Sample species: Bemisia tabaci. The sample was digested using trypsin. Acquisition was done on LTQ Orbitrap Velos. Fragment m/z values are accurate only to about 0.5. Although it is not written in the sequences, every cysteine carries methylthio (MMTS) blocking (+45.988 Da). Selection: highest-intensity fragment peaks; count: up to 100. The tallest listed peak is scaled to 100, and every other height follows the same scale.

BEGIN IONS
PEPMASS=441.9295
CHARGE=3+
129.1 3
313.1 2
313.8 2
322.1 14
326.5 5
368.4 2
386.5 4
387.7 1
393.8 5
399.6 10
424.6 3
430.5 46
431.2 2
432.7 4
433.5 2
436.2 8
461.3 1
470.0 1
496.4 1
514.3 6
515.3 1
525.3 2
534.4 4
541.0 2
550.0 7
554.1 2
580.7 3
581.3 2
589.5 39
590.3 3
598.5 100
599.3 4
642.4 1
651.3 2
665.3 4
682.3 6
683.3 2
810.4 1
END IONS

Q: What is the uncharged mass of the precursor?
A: 1322.767 Da. Working: subtract the proton mass 1.00728 from the m/z, then multiply by 3.

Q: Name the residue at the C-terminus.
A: K, that is, lysine.

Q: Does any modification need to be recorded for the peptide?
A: Nope.

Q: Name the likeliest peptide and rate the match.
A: KPAAAAGDKKPAAK (99%)

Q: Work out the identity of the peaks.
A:
  322.1 y6 2+
  550.0 y12 2+
  598.5 y13 2+ +P
  399.6 y13 3+
  682.3 b8
  810.4 b9 +K
  554.1 b12 2+ +KPA
  589.5 b13 2+ +A
  129.1 y1-H2O
  541.0 y12-H2O 2+
  665.3 b8-NH3
  683.3 b8 13C

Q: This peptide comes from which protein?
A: Uncharacterized protein (BEMITA_LOCUS6289, A0A9P0ABS0), residues 9 to 22.